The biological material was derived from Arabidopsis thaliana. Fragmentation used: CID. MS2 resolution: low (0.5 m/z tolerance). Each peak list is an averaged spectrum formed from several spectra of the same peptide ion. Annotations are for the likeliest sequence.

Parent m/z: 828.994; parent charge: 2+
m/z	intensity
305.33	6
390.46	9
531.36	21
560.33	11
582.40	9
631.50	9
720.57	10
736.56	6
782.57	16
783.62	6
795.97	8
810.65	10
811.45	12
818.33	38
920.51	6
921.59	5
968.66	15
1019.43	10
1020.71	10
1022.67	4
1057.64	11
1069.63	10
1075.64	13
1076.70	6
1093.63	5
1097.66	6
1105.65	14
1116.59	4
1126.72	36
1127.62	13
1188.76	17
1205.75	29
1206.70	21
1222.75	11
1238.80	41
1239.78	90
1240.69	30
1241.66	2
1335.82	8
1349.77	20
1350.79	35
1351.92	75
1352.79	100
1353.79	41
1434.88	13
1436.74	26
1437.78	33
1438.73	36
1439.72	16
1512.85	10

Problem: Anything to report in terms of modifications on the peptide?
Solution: Yes, the following: an iTRAQ 8-plex tag on the N-terminus and an iTRAQ 8-plex tag on K10.

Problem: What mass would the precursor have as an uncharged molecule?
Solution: 1655.973 Da, where the mass equals 2 times (m/z − 1.00728).

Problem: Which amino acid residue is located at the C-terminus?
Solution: Lysine, K.

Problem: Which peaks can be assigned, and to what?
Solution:
a1: 390.46
b2: 531.36
y2: 582.40
y4: 782.57
y4 13C: 783.62
y6: 968.66
b8-H2O: 1057.64
y7: 1069.63
b8: 1075.64
b8 13C: 1076.70
y8: 1126.72
y8 13C: 1127.62
b9-H2O: 1188.76
y9-NH3: 1222.75
y9: 1239.78
y9 13C: 1240.69

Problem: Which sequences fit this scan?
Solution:
* [iTRAQ8plex]-ILGTGELSMK[iTRAQ8plex] (confidence 99%)

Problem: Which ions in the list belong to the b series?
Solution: b2 and b8.

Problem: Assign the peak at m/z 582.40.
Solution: m/z: 582.40 | Ion: y2 | Description: the last 2 residues (MK), charge 1+

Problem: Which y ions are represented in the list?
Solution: y2, y4, y6, y7, y8 and y9.

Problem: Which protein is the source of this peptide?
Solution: Large ribosomal subunit protein uL15c (RPL15, P25873), residues 201 to 210.